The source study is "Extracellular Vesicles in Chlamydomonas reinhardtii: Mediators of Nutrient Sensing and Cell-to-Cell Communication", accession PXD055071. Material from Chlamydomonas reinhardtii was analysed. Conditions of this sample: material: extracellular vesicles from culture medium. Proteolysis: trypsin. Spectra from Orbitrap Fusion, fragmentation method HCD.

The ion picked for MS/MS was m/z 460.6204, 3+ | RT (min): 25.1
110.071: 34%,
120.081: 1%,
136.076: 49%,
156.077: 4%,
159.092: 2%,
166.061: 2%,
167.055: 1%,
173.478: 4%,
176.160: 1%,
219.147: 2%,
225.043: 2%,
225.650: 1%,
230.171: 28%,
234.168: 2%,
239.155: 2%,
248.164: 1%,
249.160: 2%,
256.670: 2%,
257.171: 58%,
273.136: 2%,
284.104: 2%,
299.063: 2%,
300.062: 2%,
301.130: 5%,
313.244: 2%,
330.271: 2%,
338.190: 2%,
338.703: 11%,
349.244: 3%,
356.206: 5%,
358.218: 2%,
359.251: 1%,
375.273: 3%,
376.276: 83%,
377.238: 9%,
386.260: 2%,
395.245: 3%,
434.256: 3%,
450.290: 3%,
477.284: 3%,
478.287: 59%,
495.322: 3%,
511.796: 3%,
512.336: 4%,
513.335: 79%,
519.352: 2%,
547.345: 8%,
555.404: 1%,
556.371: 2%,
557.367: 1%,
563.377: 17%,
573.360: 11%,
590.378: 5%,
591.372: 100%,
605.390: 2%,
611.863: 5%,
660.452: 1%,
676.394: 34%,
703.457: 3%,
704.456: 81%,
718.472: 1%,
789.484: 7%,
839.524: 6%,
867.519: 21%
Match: (tmt)-FTILYHK(tmt)
Estimated confidence: 99%
Calculated monoisotopic mass: 1378.8379 Da
Precursor mass error: +1.1 ppm
Intensity explained: 88%
Backbone bonds with an ion: 6 of 6
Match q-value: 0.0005
Residues the ladder does not order: none
Peak labels: immonium H 110.071 | immonium F 120.081 | immonium Y 136.076 | intact tag 230.171 | y2^2 257.171 | int(YH-CO) 273.136 | int(YH) 301.130 | y3^2 338.703 | a1 349.244 | y1-NH3 359.251 | y1 376.276 | b1 377.238 | y4^2 395.245 | a2 450.290 | b2 478.287 | y2-H2O 495.322 | y2 513.335 | a3 563.377 | b3-H2O 573.360 | b3 591.372 | y3 676.394 | b4 704.456 | y4 789.484 | a5 839.524 | b5 867.519